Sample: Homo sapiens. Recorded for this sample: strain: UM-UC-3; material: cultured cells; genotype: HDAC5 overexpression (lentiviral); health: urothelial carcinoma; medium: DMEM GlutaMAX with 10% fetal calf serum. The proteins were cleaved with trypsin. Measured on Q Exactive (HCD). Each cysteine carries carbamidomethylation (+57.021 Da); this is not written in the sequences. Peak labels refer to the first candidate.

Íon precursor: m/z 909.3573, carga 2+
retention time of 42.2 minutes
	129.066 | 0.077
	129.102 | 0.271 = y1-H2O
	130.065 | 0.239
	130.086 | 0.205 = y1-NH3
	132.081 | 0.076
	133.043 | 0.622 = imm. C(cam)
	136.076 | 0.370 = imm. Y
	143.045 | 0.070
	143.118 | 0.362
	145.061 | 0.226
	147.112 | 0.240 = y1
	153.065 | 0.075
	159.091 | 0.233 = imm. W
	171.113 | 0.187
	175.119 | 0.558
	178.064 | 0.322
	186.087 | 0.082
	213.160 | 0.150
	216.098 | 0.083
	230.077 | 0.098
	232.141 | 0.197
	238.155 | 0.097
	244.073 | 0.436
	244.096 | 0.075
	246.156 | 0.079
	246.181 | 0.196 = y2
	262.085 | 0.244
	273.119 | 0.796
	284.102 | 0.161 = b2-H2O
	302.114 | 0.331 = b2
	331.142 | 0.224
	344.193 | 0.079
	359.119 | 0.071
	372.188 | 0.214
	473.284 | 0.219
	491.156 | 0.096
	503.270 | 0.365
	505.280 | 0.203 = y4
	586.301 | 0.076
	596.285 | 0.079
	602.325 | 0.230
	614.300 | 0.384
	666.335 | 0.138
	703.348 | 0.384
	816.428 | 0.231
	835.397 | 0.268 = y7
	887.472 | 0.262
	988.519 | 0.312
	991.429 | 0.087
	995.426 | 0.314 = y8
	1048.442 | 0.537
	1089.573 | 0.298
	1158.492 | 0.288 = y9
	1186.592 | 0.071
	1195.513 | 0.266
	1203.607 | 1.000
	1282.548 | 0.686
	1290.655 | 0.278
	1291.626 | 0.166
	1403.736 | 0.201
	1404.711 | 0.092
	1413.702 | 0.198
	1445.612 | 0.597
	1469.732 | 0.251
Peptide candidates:
#1 DWDNEYCSNECVVK [99%]
Modified residues: only the fixed ones
Chemical formula: C75H108N20O29S2
Calculated mass: 1816.7033 Da
Precursor mass error: -1.8 ppm
Matched intensity: 23%
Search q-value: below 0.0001
Species: Homo sapiens
Precursor neutral mass: 1816.700 Da
Order not fixed by the main ion series: D1-W2, D3-E5, S8-E10, C11-V12